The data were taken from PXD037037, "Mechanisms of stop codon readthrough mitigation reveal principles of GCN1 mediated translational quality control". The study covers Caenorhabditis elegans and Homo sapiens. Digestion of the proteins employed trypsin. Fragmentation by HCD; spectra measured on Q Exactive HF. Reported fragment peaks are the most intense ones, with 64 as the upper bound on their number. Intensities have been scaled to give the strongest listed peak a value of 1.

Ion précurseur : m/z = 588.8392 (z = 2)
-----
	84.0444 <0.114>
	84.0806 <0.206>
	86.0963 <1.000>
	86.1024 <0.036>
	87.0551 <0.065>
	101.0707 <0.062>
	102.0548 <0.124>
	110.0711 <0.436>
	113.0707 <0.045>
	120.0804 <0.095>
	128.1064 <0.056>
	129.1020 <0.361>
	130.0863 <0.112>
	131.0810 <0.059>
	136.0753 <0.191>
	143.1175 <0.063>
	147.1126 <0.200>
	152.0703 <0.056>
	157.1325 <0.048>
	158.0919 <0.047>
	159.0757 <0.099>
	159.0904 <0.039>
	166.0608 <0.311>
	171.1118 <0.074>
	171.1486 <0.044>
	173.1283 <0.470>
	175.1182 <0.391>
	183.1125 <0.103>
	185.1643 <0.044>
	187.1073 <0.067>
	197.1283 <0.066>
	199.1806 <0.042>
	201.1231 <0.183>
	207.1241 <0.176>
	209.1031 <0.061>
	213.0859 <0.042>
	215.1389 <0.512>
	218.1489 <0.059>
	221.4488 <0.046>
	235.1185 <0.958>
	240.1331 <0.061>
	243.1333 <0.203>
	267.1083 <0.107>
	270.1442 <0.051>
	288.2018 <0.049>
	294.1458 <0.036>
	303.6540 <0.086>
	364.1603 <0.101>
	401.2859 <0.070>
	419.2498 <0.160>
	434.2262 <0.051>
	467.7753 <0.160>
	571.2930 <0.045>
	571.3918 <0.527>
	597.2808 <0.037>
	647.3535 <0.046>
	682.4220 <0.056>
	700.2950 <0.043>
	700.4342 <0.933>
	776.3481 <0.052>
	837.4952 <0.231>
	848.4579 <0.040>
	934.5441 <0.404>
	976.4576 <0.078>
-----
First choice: LEPHEGLLLR
Confidence: very high
Modifications: none
Precursor mass error: -2.0 ppm
Backbone bonds with an ion: 7 of 9
Protein: Amino acid transporter heavy chain SLC3A2 (SLC3A2, P08195)
Precursor neutral mass: 1175.664 Da
Explained peaks:
-----
	84.0444 <0.114> <Imm-E-18>
	84.0806 <0.206> <?>
	86.0963 <1.000> <Imm-L/I>
	86.1024 <0.036> <?>
	87.0551 <0.065> <?>
	101.0707 <0.062> <?>
	102.0548 <0.124> <Imm-E>
	110.0711 <0.436> <Imm-H>
	113.0707 <0.045> <?>
	120.0804 <0.095> <?>
	128.1064 <0.056> <?>
	129.1020 <0.361> <?>
	130.0863 <0.112> <?>
	131.0810 <0.059> <?>
	136.0753 <0.191> <?>
	143.1175 <0.063> <internal GL-28>
	147.1126 <0.200> <?>
	152.0703 <0.056> <?>
	157.1325 <0.048> <?>
	158.0919 <0.047> <y1-17>
	159.0757 <0.099> <?>
	159.0904 <0.039> <?>
	166.0608 <0.311> <?>
	171.1118 <0.074> <internal GL>
	171.1486 <0.044> <?>
	173.1283 <0.470> <?>
	175.1182 <0.391> <y1>
	183.1125 <0.103> <?>
	185.1643 <0.044> <?>
	187.1073 <0.067> <?>
	197.1283 <0.066> <?>
	199.1806 <0.042> <?>
	201.1231 <0.183> <?>
	207.1241 <0.176> <internal PH-28>
	209.1031 <0.061> <?>
	213.0859 <0.042> <?>
	215.1389 <0.512> <a2>
	218.1489 <0.059> <?>
	221.4488 <0.046> <?>
	235.1185 <0.958> <internal PH>
	240.1331 <0.061> <?>
	243.1333 <0.203> <b2>
	267.1083 <0.107> <internal HE>
	270.1442 <0.051> <?>
	288.2018 <0.049> <y2>
	294.1458 <0.036> <?>
	303.6540 <0.086> <?>
	364.1603 <0.101> <internal EPH>
	401.2859 <0.070> <y3>
	419.2498 <0.160> <y7^2>
	434.2262 <0.051> <?>
	467.7753 <0.160> <y8^2>
	571.2930 <0.045> <?>
	571.3918 <0.527> <y5>
	597.2808 <0.037> <?>
	647.3535 <0.046> <internal PHEGLL>
	682.4220 <0.056> <y6-18>
	700.2950 <0.043> <?>
	700.4342 <0.933> <y6>
	776.3481 <0.052> <?>
	837.4952 <0.231> <y7>
	848.4579 <0.040> <?>
	934.5441 <0.404> <y8>
	976.4576 <0.078> <?>
-----